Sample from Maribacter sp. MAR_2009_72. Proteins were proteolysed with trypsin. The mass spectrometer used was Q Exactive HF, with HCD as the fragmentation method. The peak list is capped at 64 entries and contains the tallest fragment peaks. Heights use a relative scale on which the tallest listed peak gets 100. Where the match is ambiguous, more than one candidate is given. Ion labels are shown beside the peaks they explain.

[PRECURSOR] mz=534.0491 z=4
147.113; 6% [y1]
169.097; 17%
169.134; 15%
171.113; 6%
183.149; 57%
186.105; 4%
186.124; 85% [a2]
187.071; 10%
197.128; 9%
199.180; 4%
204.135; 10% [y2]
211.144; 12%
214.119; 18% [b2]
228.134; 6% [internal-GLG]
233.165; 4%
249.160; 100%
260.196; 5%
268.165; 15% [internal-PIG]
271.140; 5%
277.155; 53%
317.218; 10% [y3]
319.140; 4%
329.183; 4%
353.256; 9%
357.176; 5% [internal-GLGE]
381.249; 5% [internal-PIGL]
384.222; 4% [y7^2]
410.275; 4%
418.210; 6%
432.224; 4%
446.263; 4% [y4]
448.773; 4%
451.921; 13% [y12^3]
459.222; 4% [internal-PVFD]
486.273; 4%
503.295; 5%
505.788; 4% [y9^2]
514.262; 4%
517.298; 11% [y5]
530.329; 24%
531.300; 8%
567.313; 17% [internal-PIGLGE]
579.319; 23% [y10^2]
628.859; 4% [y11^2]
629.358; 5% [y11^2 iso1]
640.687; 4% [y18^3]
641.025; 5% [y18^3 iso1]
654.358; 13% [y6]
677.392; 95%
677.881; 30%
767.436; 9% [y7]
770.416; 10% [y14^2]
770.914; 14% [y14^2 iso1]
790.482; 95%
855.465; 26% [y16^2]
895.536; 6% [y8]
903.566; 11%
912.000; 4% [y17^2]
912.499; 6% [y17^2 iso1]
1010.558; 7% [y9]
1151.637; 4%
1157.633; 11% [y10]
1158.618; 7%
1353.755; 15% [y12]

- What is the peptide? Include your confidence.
  NVPIGLGEPVFDKLHAELGK
Assignment confidence: firm

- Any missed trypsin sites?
  The number of missed sites is 1: after K13.